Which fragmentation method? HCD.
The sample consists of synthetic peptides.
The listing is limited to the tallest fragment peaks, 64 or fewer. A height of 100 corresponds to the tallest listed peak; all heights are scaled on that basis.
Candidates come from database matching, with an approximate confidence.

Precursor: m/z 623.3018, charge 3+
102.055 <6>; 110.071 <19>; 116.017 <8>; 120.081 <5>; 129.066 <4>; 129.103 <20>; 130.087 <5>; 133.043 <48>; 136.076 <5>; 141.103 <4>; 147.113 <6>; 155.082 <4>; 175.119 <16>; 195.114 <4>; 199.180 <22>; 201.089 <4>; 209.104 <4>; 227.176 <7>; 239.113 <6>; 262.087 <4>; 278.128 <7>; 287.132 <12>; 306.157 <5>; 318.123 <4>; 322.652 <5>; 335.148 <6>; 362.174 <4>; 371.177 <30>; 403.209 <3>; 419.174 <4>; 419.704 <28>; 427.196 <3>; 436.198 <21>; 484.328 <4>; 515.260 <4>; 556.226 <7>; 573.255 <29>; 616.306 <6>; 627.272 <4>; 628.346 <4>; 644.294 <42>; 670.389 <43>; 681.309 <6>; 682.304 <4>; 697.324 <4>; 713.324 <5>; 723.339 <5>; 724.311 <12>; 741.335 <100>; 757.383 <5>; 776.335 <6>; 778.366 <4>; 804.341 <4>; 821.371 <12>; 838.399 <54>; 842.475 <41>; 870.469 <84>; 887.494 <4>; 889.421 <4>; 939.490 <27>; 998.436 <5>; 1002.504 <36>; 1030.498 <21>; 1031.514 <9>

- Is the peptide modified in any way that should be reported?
  Yes - carbamidomethylation on C9 and carbamidomethylation on C15.

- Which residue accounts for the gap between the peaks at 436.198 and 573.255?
  The gap equals 137.057 and corresponds to histidine (H), which has a residue mass of 137.059.

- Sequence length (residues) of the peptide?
  Residues: 16.

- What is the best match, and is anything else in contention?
  1) LLTRADAEC[Carbamidomethyl]PPAHTC[Carbamidomethyl]R | 99%

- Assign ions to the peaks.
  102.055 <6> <imm(E)>; 110.071 <19> <imm(H)>; 116.017 <8> <?>; 120.081 <5> <?>; 129.066 <4> <?>; 129.103 <20> <?>; 130.087 <5> <?>; 133.043 <48> <imm(C(cam))>; 136.076 <5> <?>; 141.103 <4> <?>; 147.113 <6> <?>; 155.082 <4> <?>; 175.119 <16> <y1>; 195.114 <4> <int PP>; 199.180 <22> <a2>; 201.089 <4> <int AE>; 209.104 <4> <int AH>; 227.176 <7> <b2>; 239.113 <6> <int HT>; 262.087 <4> <int TC[Carbamidomethyl]>; 278.128 <7> <y4-H2O++>; 287.132 <12> <y4++>; 306.157 <5> <int PAH>; 318.123 <4> <y2-NH3>; 322.652 <5> <y5++>; 335.148 <6> <y2>; 362.174 <4> <y6-H2O++>; 371.177 <30> <y6++>; 403.209 <3> <int PPAH>; 419.174 <4> <y3-NH3>; 419.704 <28> <y7++>; 427.196 <3> <?>; 436.198 <21> <y3>; 484.328 <4> <b4>; 515.260 <4> <?>; 556.226 <7> <y4-NH3>; 573.255 <29> <y4>; 616.306 <6> <?>; 627.272 <4> <y5-NH3>; 628.346 <4> <?>; 644.294 <42> <y5>; 670.389 <43> <b6>; 681.309 <6> <?>; 682.304 <4> <?>; 697.324 <4> <?>; 713.324 <5> <?>; 723.339 <5> <y6-H2O>; 724.311 <12> <?>; 741.335 <100> <?>; 757.383 <5> <?>; 776.335 <6> <?>; 778.366 <4> <?>; 804.341 <4> <?>; 821.371 <12> <y14++>; 838.399 <54> <y7>; 842.475 <41> <a8>; 870.469 <84> <b8>; 887.494 <4> <?>; 889.421 <4> <?>; 939.490 <27> <?>; 998.436 <5> <y8>; 1002.504 <36> <a9>; 1030.498 <21> <b9>; 1031.514 <9> <?>

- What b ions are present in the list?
  b2, b4, b6, b8 and b9.

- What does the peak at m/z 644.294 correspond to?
  That's y5 at m/z 644.294, in other words the last 5 residues (AHTCR), charge 1+.

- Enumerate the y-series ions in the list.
  y1, y2, y3, y4, y5, y6, y7, y8 and y14.

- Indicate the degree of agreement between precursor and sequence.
  The calculated m/z comes out at 623.3016, for an error of +0.4 ppm.